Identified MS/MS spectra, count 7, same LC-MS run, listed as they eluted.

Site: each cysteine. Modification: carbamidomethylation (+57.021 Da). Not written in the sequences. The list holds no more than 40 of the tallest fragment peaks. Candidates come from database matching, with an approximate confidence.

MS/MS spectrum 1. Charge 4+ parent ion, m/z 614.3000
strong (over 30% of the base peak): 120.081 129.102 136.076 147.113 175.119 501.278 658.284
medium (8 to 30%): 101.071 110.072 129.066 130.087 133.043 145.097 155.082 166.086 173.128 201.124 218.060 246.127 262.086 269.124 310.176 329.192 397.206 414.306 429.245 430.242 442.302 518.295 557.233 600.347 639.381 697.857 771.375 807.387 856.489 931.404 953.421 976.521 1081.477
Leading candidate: KITVPGNFQGHSGAQCITCSYK as its M+1 isotope
Confidence: good, 90%
Other possibilities: -
From protein: FACT complex subunit SSRP1 (SSRP1, Q08945); Precursor neutral mass: 2453.171 Da (M+1 peak)
Ions assigned:
147.113 y(1)
310.176 y(2)
397.206 y(3)
557.233 y(4)
658.284 y(5)
771.375 y(6)
931.404 y(7)
442.302 b(4)
429.245 b(8)++
697.857 b(14)++
129.102 y(1)-H2O
130.087 y(1)-NH3
414.306 a(4)
129.066 int(GA)
155.082 int(PG)
173.128 int(TV-CO)
201.124 int(TV)
262.086 int(TC)
269.124 int(PGN)
101.071 immonium Q
110.072 immonium H
120.081 immonium F
133.043 immonium C(cam)
136.076 immonium Y

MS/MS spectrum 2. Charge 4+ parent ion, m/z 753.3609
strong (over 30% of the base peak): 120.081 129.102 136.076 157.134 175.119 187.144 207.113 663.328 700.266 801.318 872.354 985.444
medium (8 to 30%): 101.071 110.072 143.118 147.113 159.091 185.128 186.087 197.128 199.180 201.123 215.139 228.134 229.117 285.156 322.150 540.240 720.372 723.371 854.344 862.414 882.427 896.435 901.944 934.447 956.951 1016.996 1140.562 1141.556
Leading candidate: TLAGHEGKVM(ox)GLDISSDGQLIATCSYDR
Confidence: good, 90%
Other possibilities: -
Precursor error: -0.9 ppm; From protein: U4/U6 small nuclear ribonucleoprotein Prp4 (PRPF4, O43172); Precursor neutral mass: 3009.414 Da
Ions assigned:
175.119 y(1)
540.240 y(4)
700.266 y(5)
801.318 y(6)
872.354 y(7)
985.444 y(8)
215.139 b(2)
663.328 b(13)++
956.951 b(19)++
854.344 y(7)-H2O
197.128 b(2)-H2O
187.144 a(2)
157.134 int(LA-CO)
185.128 int(LA)
186.087 int(GQ)
201.123 int(IS)
229.117 int(LD)
101.071 immonium Q
110.072 immonium H
136.076 immonium Y

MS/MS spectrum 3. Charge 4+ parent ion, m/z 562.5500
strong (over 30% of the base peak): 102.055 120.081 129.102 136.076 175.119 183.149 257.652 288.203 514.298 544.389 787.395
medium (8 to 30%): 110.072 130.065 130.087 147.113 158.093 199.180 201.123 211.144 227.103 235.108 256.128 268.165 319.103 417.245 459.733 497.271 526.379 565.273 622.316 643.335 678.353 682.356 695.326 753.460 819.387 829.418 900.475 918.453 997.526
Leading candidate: (ac)-M(ox)KDSYIEVLLPLGSEPELR
Confidence: good, 90%
Other possibilities: -
Precursor error: +9.1 ppm; From protein: Acyl-coenzyme A thioesterase 9, mitochondrial (ACOT9, Q9Y305); Precursor neutral mass: 2246.171 Da
Ions assigned:
175.119 y(1)
288.203 y(2)
417.245 y(3)
514.298 y(4)
257.652 y(4)++
643.335 y(5)
787.395 y(7)
900.475 y(8)
997.526 y(9)
158.093 y(1)-NH3
497.271 y(4)-NH3
183.149 int(LP-CO)
211.144 int(LP)
227.103 int(EP)
268.165 int(PLG)
102.055 immonium E
136.076 immonium Y

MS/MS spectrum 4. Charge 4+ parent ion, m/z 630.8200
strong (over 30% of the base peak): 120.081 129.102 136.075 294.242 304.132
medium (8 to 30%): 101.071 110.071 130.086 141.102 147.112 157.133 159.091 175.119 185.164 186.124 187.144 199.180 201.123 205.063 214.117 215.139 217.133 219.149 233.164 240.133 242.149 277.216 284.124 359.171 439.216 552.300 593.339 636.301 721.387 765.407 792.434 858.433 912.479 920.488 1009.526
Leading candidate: M(ox)GVVECAKHELLQPFNVLYEK
Confidence: good, 90%
Other possibilities: -
Precursor error: -1.7 ppm; From protein: Proliferation-associated protein 2G4 (PA2G4, Q9UQ80); Precursor neutral mass: 2519.251 Da
Ions assigned:
147.112 y(1)
439.216 y(3)
552.300 y(4)
765.407 y(6)
912.479 y(7)
1009.526 y(8)
205.063 b(2)
304.132 b(3)
129.102 y(1)-H2O
130.086 y(1)-NH3
240.133 b(3)-CH4SO
186.124 int(NV-CO)
214.117 int(NV)
242.149 int(LQ)
359.171 int(PFN)
101.071 immonium Q
110.071 immonium H
120.081 immonium F
136.075 immonium Y

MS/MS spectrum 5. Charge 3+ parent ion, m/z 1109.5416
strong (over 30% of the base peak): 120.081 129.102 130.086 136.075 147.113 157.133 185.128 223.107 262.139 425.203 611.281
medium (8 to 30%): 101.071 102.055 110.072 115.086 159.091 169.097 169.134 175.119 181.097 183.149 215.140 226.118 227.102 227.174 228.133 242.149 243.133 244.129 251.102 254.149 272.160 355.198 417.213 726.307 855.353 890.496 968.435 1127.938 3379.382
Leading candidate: LASYLDKVQALEEANNDLENKIQ(deam)DWYDK
Confidence: good, 90%
Other possibilities: -
Precursor error: +1.2 ppm; From protein: Keratin, type I cytoskeletal 9 (KRT9, P35527); Precursor neutral mass: 3325.603 Da
Ions assigned:
147.113 y(1)
262.139 y(2)
425.203 y(3)
611.281 y(4)
726.307 y(5)
855.353 y(6)
968.435 y(7)
185.128 b(2)
272.160 b(3)
890.496 b(8)
129.102 y(1)-H2O
130.086 y(1)-NH3
244.129 y(2)-H2O
254.149 b(3)-H2O
417.213 b(4)-H2O
157.133 a(2)
215.140 int(LE-CO)
223.107 int(SY-CO)
228.133 int(VQ)
243.133 int(LE)
251.102 int(SY)
101.071 immonium Q
102.055 immonium E
136.075 immonium Y
159.091 immonium W

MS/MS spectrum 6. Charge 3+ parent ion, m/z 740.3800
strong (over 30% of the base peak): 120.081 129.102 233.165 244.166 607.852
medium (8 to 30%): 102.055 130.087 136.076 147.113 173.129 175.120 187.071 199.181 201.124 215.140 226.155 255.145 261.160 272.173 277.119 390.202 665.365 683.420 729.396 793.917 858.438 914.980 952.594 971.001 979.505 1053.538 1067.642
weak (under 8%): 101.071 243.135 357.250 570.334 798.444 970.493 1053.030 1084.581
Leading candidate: LFELEEQDLFRDIQGLPR as its M+1 isotope
Confidence: good, 90%
Other possibilities: -
From protein: EH domain-containing protein 2 (EHD2, Q9NZN4); Precursor neutral mass: 2218.118 Da (M+1 peak)
Ions assigned:
175.120 y(1)
272.173 y(2)
570.334 y(5)
683.420 y(6)
798.444 y(7)
607.852 y(10)++
665.365 y(11)++
729.396 y(12)++
793.917 y(13)++
858.438 y(14)++
914.980 y(15)++
979.505 y(16)++
1053.030 y(17)++
261.160 b(2)
390.202 b(3)
255.145 y(2)-NH3
1084.581 y(9)-NH3
970.493 y(16)-H2O++
233.165 a(2)
215.140 int(EL-CO)
243.135 int(EL)
277.119 int(FE)
101.071 immonium Q
102.055 immonium E
120.081 immonium F
971.001 y(16)-H2O++ isotope
1053.538 y(17)++ isotope

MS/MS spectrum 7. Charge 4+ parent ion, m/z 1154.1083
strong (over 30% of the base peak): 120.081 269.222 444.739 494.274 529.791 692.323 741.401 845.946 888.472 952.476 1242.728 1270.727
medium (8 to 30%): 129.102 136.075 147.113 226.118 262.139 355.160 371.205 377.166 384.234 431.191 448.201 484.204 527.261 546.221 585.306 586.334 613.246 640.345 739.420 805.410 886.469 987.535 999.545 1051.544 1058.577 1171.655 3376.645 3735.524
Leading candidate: RNIPPYFVALVPQEEELDDQKIQVTPPGFQLVFLPFADDK
Confidence: good, 90%
Other possibilities: -
Precursor error: +3.2 ppm; From protein: X-ray repair cross-complementing protein 6 (XRCC6, P12956); Precursor neutral mass: 4612.404 Da
Ions assigned:
147.113 y(1)
262.139 y(2)
377.166 y(3)
448.201 y(4)
692.323 y(6)
805.410 y(7)
952.476 y(8)
1051.544 y(9)
845.946 y(15)++
384.234 b(3)
741.401 b(6)
371.205 b(6)++
888.472 b(7)
444.739 b(7)++
987.535 b(8)
494.274 b(8)++
1058.577 b(9)
529.791 b(9)++
1171.655 b(10)
586.334 b(10)++
1270.727 b(11)
129.102 y(1)-H2O
739.420 b(13)-H2O++
1242.728 a(11)
226.118 int(PQ)
355.160 int(PQE)
431.191 int(PFAD)
484.204 int(PQEE)
527.261 int(PPGFQ)
546.221 int(PFADD)
613.246 int(PQEEE)
640.345 int(PPGFQL)
120.081 immonium F
136.075 immonium Y

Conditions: Sample organism: Homo sapiens. Proteome profiling of primary human endothelial cells and fibroblasts stimulated with interleukin 1-beta, fractionated into secreted, cytoplasmic and nuclear proteins, to define cell type-specific inflammatory signatures. This dataset holds only the nuclear protein fraction of untreated (control) human umbilical vein endothelial cells. Proteolysis was carried out with trypsin. Fragmentation technique: HCD.